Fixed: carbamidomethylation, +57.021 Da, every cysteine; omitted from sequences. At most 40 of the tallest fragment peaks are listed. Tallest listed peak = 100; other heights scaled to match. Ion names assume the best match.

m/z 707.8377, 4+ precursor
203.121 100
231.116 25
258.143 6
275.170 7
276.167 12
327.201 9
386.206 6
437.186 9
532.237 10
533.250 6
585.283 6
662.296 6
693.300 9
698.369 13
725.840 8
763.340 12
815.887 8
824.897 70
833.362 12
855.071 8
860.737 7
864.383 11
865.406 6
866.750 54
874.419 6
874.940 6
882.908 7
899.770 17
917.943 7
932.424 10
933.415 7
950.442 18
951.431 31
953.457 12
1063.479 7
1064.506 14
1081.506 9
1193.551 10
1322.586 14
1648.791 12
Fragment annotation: 275.170 (y2 +QK), 533.250 (y4 +EE), 662.296 (y5 +E), 763.340 (y6 +T), 864.383 (y7 +T), 951.431 (y8 +S), 1064.506 (y9 +L), 1193.551 (y10 +E), 1322.586 (y11 +E), 725.840 (y12++ +K), 1648.791 (y14 +PT), 824.897 (y14++), 874.419 (y15++ +V), 917.943 (y16++ +S), 953.457 (y17++ +A), 866.750 (y25+++), 899.770 (y26+++ +V), 231.116 (b2 +MV), 1081.506 (b12), 882.908 (b18++), 258.143 (y2-NH3), 386.206 (y3-H2O), 933.415 (y8-H2O), 815.887 (y14-H2O++), 1063.479 (b12-H2O), 532.237 (b12-H2O++), 203.121 (a2), 327.201 (PTK internal), 585.283 (PTKEE internal), 698.369 (PTKEEL internal)
Best hit: MVGGGHQGAQASVPTKEELSTTEEEQK
Estimated confidence: 0.99
Modified residues: none
Molecular formula: C116H190N34O46S
Calculated mass: 2827.3294 Da
Matched intensity: 84%
Measured neutral mass: 2827.322 Da
Residues whose order the peaks leave open: G3-Q10, P14-T15, Q26-K27

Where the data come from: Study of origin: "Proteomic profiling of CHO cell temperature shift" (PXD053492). The sample originates from Cricetulus griseus. The sample: strain: CHO-K1 (monoclonal antibody producing); material: cells; medium: SFM-II; treatment: 37 °C (no shift). Peptides were produced with trypsin as the protease. Fragment spectra were generated by HCD and measured on Orbitrap Eclipse.